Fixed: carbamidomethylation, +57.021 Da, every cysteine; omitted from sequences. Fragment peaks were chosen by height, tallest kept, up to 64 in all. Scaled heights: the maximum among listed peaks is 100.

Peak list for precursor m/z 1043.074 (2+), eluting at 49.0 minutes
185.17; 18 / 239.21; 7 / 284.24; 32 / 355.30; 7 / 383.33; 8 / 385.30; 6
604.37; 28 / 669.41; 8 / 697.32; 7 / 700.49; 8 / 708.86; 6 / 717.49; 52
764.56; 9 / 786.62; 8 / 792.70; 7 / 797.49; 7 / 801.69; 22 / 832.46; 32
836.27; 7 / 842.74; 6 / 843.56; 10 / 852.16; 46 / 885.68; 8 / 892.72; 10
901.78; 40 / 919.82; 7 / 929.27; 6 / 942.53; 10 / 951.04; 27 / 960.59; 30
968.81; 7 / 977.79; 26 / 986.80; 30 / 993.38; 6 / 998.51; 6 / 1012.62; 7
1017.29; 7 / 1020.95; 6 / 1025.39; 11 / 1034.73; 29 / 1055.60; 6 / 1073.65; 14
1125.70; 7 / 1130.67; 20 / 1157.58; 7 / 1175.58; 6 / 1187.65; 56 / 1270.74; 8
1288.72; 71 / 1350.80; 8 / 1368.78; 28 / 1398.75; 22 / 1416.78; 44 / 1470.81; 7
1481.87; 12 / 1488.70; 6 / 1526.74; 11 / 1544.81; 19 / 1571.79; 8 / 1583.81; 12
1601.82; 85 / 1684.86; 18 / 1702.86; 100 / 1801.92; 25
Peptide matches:
1. LAVVTGQQTGGIKDIGSRGDI (0.99)
Explained intensity: 83%
Cleavages seen: 15 of 20
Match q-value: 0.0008
From protein: Fibrinogen gamma chain (FGG, A0A6J0SKW6)
Precursor neutral mass: 2084.133 Da
Order not fixed by the main ion series: G16-I21
Annotation:
| m/z | ion |
|---|---|
| 604.37 | y6 |
| 717.49 | y7 |
| 832.46 | y8 |
| 960.59 | y9 |
| 1073.65 | y10 |
| 1130.67 | y11 |
| 1187.65 | y12 |
| 1288.72 | y13 |
| 1416.78 | y14 |
| 708.86 | y14++ |
| 1544.81 | y15 |
| 1601.82 | y16 |
| 801.69 | y16++ |
| 1702.86 | y17 |
| 852.16 | y17++ |
| 1801.92 | y18 |
| 901.78 | y18++ |
| 951.04 | y19++ |
| 986.80 | y20++ |
| 185.17 | b2 |
| 284.24 | b3 |
| 383.33 | b4 |
| 669.41 | b7 |
| 797.49 | b8 |
| 1012.62 | b11 |
| 1125.70 | b12 |
| 1368.78 | b14 |
| 1481.87 | b15 |
| 942.53 | y9-H2O |
| 1055.60 | y10-H2O |
| 1270.74 | y13-H2O |
| 1398.75 | y14-H2O |
| 1526.74 | y15-H2O |
| 1583.81 | y16-H2O |
| 1684.86 | y17-H2O |
| 892.72 | y18-H2O++ |
| 1350.80 | b14-H2O |
| 355.30 | a4 |
| 977.79 | b20++ or y20-H2O++ |

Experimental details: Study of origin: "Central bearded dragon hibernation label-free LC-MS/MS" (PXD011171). Organism: Pogona vitticeps. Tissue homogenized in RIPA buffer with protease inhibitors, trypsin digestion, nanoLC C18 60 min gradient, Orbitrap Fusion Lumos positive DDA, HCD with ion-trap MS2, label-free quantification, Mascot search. Proteins were proteolysed with trypsin. Acquisition was done on Orbitrap Fusion Lumos. Fragment m/z values are accurate only to about 0.5.